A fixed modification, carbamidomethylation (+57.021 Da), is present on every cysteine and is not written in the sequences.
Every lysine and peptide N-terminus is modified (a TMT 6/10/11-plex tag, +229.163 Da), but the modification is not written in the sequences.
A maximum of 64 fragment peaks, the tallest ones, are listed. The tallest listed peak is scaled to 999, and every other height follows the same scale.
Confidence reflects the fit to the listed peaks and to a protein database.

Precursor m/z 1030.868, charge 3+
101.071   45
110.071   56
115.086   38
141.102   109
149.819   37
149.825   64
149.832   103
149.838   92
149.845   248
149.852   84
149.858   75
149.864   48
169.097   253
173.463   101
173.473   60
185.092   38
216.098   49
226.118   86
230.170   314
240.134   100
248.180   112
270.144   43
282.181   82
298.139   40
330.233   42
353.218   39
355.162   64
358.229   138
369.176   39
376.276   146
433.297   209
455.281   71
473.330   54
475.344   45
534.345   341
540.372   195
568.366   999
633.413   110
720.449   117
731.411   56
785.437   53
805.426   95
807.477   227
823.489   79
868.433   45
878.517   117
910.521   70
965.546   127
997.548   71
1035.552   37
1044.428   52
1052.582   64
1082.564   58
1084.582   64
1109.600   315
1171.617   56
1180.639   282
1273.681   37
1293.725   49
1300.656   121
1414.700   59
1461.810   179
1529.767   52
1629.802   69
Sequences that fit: {"GAPIPGTSSSSENNTPAIAGSSASSVTGK": "confident"}
Mods: only the fixed ones
Formula: C123[13C]8H218N34[15N]2O49
Explained intensity: 72%
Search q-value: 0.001
Species: Chaetomium thermophilum
Residues whose order the peaks leave open: G1-A2, P5-T7, N14-T15, P16-A17
Fragment ions: y1 at 376.276, y2 at 433.297, y3 at 534.345, y4 at 633.413, y5 at 720.449, y6 at 807.477, y7 at 878.517, y8 at 965.546, y9 at 1052.582, y10 at 1109.600, y11 at 1180.639, y12 at 1293.725, y14 at 1461.810, y14 2+ at 731.411, b2 at 358.229, b3 at 455.281, b4 at 568.366, b7 at 823.489, b8 at 910.521, b9 at 997.548, b10 at 1084.582, b11 at 1171.617, b12 at 1300.656, b13 at 1414.700, b15 at 1629.802, y9-NH3 at 1035.552, a2 at 330.233, a4 at 540.372, int AP-CO at 141.102, int AP at 169.097, int NT at 216.098, int TPA at 270.144, int API at 282.181, int PAIA at 353.218, intact tag at 230.170

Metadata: Source species: Thermochaetoides thermophila. The sample: strain: CGMCC 3.17990; material: mycelium; medium: CCM medium; time: 3 days growth; temperature: 30, 50 and 55 °C mixed in one TMT set; fraction: 1. Protease: trypsin. The peptide ions were fragmented by HCD; the mass spectrometer was Q Exactive Plus.